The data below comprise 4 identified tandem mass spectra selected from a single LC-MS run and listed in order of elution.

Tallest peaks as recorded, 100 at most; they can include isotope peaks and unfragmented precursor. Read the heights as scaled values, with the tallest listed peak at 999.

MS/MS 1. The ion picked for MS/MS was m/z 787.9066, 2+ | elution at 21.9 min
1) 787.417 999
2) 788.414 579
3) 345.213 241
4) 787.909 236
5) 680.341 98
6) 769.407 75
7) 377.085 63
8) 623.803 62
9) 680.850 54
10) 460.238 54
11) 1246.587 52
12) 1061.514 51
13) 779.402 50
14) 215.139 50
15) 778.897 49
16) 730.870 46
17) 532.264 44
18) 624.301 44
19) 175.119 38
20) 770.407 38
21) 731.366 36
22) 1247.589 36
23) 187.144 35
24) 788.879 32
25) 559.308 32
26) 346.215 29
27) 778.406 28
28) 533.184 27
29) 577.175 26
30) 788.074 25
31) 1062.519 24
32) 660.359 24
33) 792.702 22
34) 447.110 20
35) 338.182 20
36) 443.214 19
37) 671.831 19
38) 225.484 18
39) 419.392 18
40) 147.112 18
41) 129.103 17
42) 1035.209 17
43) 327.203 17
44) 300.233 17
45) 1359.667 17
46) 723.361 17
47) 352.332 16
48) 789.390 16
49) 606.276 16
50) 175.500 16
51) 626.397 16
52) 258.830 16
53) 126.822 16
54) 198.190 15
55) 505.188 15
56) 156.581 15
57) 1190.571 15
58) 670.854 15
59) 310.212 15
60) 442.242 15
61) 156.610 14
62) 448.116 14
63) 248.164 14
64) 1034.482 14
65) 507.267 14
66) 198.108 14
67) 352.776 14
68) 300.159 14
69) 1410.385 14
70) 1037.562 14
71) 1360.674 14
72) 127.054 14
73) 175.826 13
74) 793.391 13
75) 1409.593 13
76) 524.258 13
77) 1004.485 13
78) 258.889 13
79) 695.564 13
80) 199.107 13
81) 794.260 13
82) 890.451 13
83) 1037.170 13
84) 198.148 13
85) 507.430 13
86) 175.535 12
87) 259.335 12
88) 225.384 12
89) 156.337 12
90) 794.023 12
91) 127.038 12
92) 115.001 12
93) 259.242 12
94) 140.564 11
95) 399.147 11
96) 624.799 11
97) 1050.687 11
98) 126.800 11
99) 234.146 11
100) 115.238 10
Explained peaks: 175.119 (y1) | 187.144 (a2) | 215.139 (b2) | 300.233 (a3) | 310.212 (b3-18) | 338.182 (y2) | 532.264 (y4) | 623.803 (y11(2+)) | 624.301 (y11(2+) iso1) | 624.799 (y11(2+) iso2) | 660.359 (y5) | 671.831 (y12-17(2+)) | 680.341 (y12(2+)) | 730.870 (y13(2+)) | 731.366 (y13(2+) iso1) | 778.406 (p-18(2+)) | 778.897 (p-17(2+)) | 779.402 (p-17(2+) iso1) | 890.451 (y7) | 1004.485 (y8) | 1061.514 (y9) | 1062.519 (y9 iso1) | 1246.587 (y11) | 1247.589 (y11 iso1) | 1359.667 (y12) | 1360.674 (y12 iso1)
Assignment: ITIGQGNTEKGHYR with an M+1 precursor
Estimated confidence: 0.99
Mods: none | Formula: C67H108N22O22 | Species: Homo sapiens | Observed mass: 1573.799 Da (M+1 peak)

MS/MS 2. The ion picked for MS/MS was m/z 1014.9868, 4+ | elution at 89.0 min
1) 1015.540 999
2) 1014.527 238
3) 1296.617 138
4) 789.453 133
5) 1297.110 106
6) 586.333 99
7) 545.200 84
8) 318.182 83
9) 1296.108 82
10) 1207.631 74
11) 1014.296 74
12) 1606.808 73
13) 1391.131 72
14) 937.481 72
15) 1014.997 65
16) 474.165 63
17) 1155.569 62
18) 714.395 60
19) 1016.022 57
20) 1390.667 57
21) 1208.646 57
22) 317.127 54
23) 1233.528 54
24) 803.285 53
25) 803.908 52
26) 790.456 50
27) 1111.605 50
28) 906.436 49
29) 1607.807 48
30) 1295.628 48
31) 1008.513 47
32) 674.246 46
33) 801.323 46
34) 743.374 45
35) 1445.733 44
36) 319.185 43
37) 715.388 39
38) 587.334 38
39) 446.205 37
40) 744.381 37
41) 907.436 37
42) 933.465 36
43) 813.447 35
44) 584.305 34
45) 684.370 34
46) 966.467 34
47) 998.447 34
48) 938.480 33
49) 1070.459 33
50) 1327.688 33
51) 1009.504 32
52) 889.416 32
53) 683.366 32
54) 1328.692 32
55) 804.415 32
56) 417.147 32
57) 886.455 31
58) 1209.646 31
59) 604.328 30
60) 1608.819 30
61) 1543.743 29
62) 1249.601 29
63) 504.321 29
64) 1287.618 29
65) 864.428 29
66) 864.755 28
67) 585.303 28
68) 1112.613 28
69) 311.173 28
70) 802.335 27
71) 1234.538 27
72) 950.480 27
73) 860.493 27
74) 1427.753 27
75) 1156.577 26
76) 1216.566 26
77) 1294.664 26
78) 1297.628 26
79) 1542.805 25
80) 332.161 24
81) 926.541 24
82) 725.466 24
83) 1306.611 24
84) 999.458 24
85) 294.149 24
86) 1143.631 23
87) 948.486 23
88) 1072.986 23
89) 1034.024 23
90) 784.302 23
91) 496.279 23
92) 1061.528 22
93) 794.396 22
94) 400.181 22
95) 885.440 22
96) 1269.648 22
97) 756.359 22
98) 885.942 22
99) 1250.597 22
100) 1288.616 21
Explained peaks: 294.149 (y2) | 311.173 (PAAA internal) | 317.127 (b3) | 332.161 (AYP internal) | 400.181 (PTNS internal) | 446.205 (PAYN internal) | 604.328 (y11(2+)) | 784.302 (b7-17) | 789.453 (y7) | 790.456 (y7 iso1) | 801.323 (b7) | 803.908 (y15(2+)) | 804.415 (y15(2+) iso1) | 860.493 (y8) | 885.440 (y16(2+)) | 885.942 (y16(2+) iso1) | 933.465 (y17-17(2+)) | 1034.024 (y19(2+)) | 1070.459 (b10) | 1207.631 (y11) | 1233.528 (b11) | 1234.538 (b11 iso1) | 1294.664 (y12) | 1542.805 (y15-64) | 1606.808 (y15) | 1607.807 (y15 iso1) | 1608.819 (y15 iso2)
Assignment: NMAYTGYPTAYPAAAPAYNPSLYPTNSPSYAPATLLM(+15.99)K with an M+2 precursor
Estimated confidence: 0.85
Mods: oxidation on M37 | Formula: C186H272N42O56S2 | Observed mass: 4055.918 Da (M+2 peak)

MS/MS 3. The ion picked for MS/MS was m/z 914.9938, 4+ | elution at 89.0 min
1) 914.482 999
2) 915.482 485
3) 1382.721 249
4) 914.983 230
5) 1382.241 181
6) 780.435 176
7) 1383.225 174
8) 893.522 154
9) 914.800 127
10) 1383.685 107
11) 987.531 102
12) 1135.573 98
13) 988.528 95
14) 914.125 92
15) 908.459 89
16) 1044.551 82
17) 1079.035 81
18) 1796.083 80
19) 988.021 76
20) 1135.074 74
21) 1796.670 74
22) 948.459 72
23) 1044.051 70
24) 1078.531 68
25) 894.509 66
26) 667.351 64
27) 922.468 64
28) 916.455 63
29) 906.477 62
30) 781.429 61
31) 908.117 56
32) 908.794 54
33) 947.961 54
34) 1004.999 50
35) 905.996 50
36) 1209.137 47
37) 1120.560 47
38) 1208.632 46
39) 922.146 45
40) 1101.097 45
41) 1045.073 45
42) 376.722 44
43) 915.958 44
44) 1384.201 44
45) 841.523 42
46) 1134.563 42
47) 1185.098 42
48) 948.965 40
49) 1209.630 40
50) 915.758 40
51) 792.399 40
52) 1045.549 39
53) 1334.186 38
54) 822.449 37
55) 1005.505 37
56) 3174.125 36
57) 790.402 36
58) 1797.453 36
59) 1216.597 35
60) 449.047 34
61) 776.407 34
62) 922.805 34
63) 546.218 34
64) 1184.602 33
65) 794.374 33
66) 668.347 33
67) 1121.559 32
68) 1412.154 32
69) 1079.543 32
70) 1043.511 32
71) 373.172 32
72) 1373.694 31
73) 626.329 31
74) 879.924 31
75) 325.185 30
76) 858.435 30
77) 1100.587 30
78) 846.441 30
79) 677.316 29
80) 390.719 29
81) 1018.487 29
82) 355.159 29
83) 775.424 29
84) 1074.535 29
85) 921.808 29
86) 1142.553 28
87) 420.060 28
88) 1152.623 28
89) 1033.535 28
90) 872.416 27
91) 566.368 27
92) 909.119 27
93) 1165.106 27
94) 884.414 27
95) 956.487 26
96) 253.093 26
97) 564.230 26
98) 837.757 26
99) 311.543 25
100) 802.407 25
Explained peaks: 325.185 (PNI internal) | 390.719 (b8(2+)) | 564.230 (PSYSE internal) | 667.351 (b7) | 677.316 (PSYSEL internal) | 776.407 (b15-18(2+)) | 780.435 (b8) | 893.522 (b9) | 905.996 (y15(2+)) | 921.808 (y23(3+)) | 922.146 (y23(3+) iso1) | 987.531 (y16(2+)) | 1044.051 (y17(2+)) | 1044.551 (y17(2+) iso1) | 1208.632 (y20(2+)) | 1209.137 (y20(2+) iso1) | 1209.630 (y20(2+) iso2) | 1373.694 (y23-17(2+)) | 1382.241 (y23(2+))
Assignment: NGGVKPNIIPSYSELIYYFRAPSMKELQVLTK with an M+1 precursor
Estimated confidence: 0.90
Mods: none | Formula: C169H267N41O47S | Species: Homo sapiens | Observed mass: 3655.946 Da (M+1 peak)

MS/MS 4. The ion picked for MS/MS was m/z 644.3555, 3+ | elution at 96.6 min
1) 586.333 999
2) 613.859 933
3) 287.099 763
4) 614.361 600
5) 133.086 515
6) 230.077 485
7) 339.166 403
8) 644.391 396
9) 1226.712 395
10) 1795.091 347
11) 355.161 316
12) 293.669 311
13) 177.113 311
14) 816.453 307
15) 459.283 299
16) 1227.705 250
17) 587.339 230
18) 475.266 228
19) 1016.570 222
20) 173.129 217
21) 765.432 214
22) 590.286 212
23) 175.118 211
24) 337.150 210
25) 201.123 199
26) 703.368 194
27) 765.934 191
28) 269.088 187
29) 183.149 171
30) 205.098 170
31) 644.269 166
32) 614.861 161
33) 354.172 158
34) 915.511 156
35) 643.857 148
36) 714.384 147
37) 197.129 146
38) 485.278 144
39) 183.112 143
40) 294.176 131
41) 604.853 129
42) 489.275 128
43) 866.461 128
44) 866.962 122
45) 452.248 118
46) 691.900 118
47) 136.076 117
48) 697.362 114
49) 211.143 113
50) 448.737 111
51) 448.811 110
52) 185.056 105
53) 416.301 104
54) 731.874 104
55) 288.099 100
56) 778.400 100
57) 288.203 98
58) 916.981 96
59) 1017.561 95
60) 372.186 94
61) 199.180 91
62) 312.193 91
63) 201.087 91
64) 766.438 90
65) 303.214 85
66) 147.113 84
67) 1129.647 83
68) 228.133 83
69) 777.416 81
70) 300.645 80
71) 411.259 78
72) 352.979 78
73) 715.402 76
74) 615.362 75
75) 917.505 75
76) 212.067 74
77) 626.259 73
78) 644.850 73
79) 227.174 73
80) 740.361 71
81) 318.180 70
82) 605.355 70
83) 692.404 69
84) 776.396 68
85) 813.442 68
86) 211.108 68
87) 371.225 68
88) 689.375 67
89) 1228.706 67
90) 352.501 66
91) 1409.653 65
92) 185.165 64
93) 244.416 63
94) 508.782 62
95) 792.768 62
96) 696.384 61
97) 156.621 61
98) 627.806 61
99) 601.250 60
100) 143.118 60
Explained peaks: 147.113 (y1) | 212.067 (b2-18) | 230.077 (b2) | 269.088 (b3-18) | 287.099 (b3) | 288.099 (b3 iso1) | 303.214 (y2) | 312.193 (PLT internal) | 318.180 (GIF internal) | 411.259 (VPLT internal) | 475.266 (y4) | 508.782 (y9(2+)) | 590.286 (y5) | 604.853 (y11-18(2+)) | 605.355 (y11-18(2+) iso1) | 613.859 (y11(2+)) | 614.361 (y11(2+) iso1) | 614.861 (y11(2+) iso2) | 615.362 (y11(2+) iso3) | 691.900 (y13(2+)) | 692.404 (y13(2+) iso1) | 703.368 (y6) | 765.432 (y14(2+)) | 765.934 (y14(2+) iso1) | 766.438 (y14(2+) iso2) | 816.453 (y7) | 915.511 (y8) | 1016.570 (y9) | 1129.647 (y10) | 1226.712 (y11) | 1227.705 (y11 iso1) | 1228.706 (y11 iso2)
Assignment: DNGIFGVPLTVLLDGDRK with an M+2 precursor
Estimated confidence: 0.99
Mods: none | Formula: C86H141N23O27 | Species: Homo sapiens | Observed mass: 1930.045 Da (M+2 peak)

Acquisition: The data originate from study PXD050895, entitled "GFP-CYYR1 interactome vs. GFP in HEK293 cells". Sample origin: Homo sapiens. Sample details: strain: HEK293; material: cell lysate; extract: GFP-Trap affinity pull-down. Digestion was done with trypsin. Which instrument and fragmentation? Q Exactive HF-X and HCD.